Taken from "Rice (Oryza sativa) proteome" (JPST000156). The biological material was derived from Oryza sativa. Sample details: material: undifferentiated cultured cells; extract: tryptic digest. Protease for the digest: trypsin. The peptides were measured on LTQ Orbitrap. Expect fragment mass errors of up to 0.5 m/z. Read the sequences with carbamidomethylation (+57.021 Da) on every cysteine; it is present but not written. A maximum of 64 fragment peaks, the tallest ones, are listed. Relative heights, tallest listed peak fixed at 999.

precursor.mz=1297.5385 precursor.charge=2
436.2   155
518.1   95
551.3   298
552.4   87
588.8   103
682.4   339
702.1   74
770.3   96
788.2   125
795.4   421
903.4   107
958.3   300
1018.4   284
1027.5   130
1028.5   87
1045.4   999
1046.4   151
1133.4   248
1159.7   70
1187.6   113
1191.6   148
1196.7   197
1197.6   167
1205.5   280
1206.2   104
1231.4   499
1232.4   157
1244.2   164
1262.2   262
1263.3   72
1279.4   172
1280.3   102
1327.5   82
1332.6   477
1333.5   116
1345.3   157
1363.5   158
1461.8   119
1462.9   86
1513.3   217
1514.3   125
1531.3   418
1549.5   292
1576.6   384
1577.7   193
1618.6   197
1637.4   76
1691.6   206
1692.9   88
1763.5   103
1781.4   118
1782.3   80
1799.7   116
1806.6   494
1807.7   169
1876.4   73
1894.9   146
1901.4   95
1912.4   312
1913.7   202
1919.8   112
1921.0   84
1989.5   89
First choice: ALQDCSLDDDETWSYLMDMGTK
Confidence: 99%
PTMs: only the fixed ones
Molecular formula: C108H164N26O42S3
Monoisotopic mass: 2593.0659 Da
Bond coverage: 14 of 21
Precursor neutral mass: 2593.062 Da
Residues whose order the peaks leave open: A1-L2, Q3-S6, M19-K22
Fragment ions: 1045.4 y9 | 1231.4 y10 | 1806.6 y15 | 1332.6 y11 | 795.4 y7 | 1576.6 y13 | 682.4 y6 | 958.3 y8 | 551.3 y5 | 1549.5 b13 | 1018.4 b9 | 1205.5 y20^2+ | 1262.2 y21^2+ or b11 | 1133.4 b10 | 1691.6 y14 | 1618.6 b14-H2O | 1577.7 y13 M+1 | 1807.7 y15 M+1 | 1363.5 b12 | 1232.4 y10 M+1 | 436.2 y4 | 1046.4 y9 M+1 | 1894.9 b16-H2O | 1027.5 y9-H2O | 788.2 b7 | 1461.8 y12 | 1333.5 y11 M+1 | 1799.7 b15 | 1919.8 y16 | 903.4 b8 | 770.3 b7-H2O | 552.4 y5 M+1 | 1028.5 y9-H2O M+1 | 1462.9 y12 M+1 | 1921.0 y16 M+1